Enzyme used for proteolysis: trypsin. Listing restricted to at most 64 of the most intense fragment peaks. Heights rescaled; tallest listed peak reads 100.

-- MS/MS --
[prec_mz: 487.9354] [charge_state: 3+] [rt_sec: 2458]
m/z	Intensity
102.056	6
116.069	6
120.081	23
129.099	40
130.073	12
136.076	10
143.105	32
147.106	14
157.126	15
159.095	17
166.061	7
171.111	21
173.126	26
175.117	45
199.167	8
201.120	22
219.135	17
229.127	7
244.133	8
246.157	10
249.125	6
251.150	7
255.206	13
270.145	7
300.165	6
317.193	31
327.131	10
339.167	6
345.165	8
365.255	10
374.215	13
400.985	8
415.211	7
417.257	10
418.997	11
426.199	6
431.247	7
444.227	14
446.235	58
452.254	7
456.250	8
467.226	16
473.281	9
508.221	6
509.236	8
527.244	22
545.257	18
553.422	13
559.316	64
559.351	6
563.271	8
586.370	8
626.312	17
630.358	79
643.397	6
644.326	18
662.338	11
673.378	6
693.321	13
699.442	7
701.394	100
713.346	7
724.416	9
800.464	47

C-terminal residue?
R (arginine).

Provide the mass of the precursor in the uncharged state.
Computed: 1460.784 Da. Method: (m/z − 1.00728) × 3.

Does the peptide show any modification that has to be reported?
Nope.

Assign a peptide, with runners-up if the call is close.
VTSSSTVVAALEAAR [confident, 99%]

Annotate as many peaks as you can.
701.394 [y7], 630.358 [y6], 559.316 [y5], 446.235 [y4], 800.464 [y8], 175.117 [y1], 317.193 [y3], 173.126 [a2], 201.120 [b2], 171.111 [internal VA], 644.326 [b7-H2O], 545.257 [b6-H2O], 662.338 [b7], 246.157 [y2], 563.271 [b6], 229.127 [y2-NH3], 270.145 [b3-H2O], 102.056 [immonium E], 300.165 [y3-NH3]

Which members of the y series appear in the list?
y1, y2, y3, y4, y5, y6, y7 and y8.